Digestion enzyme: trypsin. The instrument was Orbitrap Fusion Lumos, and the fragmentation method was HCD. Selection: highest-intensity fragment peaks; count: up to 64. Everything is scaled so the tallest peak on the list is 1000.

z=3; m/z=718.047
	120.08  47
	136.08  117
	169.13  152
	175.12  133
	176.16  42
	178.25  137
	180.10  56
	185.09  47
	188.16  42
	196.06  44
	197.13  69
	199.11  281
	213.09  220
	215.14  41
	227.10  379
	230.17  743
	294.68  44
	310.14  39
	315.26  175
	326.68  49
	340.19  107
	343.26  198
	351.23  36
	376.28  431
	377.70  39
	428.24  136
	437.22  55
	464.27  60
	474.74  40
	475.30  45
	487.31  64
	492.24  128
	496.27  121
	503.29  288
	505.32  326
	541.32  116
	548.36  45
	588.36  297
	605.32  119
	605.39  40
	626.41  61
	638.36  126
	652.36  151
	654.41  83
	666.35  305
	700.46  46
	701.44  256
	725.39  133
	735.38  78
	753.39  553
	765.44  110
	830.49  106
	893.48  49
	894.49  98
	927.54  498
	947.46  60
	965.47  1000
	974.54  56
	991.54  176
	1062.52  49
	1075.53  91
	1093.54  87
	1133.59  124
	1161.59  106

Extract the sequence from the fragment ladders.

Given a precursor m/z of 718.047 and a charge of 3+, the neutral mass equals 2151.119 Da.

y series read C-terminus first; origin at water plus a proton (19.018):
y1 376.28: +357.26 = K(+229.16)
y2 505.32: +129.04 = E
y3 652.36: +147.04 = M(+15.99)
y4 765.44: +113.08 = L/I
y5 894.49: +129.05 = E
y6 991.54: +97.05 = P
The last y ion falls 1160.59 short of MH+, which corresponds to an unassigned stretch

Reading the b ions from the N-terminus, with a proton (1.007) as the start:
b1 343.26: +342.25 = L/I with the terminal +229.16
b2 503.29: +160.03 = C(+57.02)
b3 666.35: +163.06 = Y
b4 753.39: +87.04 = S
b6 965.47: +212.08 = a gap, perhaps D + P
b7 1062.52: +97.05 = P
b8 1161.59: +99.07 = V

The steps fix (tmt)-LC(cam)YS[gap 212.08]PVPELM(ox)EK(tmt), where a mass stands for residues that they leave open. L is written for L/I.

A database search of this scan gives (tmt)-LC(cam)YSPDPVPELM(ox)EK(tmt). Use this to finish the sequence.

PD accounts for the 212.08 gap (calc. 212.080).
Whole peptide: calculated 2151.100 Da, measured 2151.119.

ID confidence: near certain, 99%
What each peak is: 136.08: imm Y, 169.13: internal-PV-CO, 185.09: internal-SP, 197.13: internal-PV, 199.11: internal-PE-CO, 213.09: internal-PD, 227.10: internal-PE, 230.17: intact tag, 294.68: y3-CH4SO++, 310.14: internal-PDP, 315.26: a1, 326.68: y3++, 340.19: internal-PEL, 343.26: b1, 376.28: y1, 464.27: y6-CH4SO++, 475.30: a2, 487.31: y2-H2O, 496.27: y6++, 503.29: b2, 505.32: y2, 588.36: y3-CH4SO, 638.36: a3, 652.36: y3, 666.35: b3, 701.44: y4-CH4SO, 725.39: a4, 735.38: b4-H2O, 753.39: b4, 765.44: y4, 830.49: y5-CH4SO, 894.49: y5, 927.54: y6-CH4SO, 947.46: b6-H2O, 965.47: b6, 991.54: y6, 1062.52: b7, 1133.59: a8, 1161.59: b8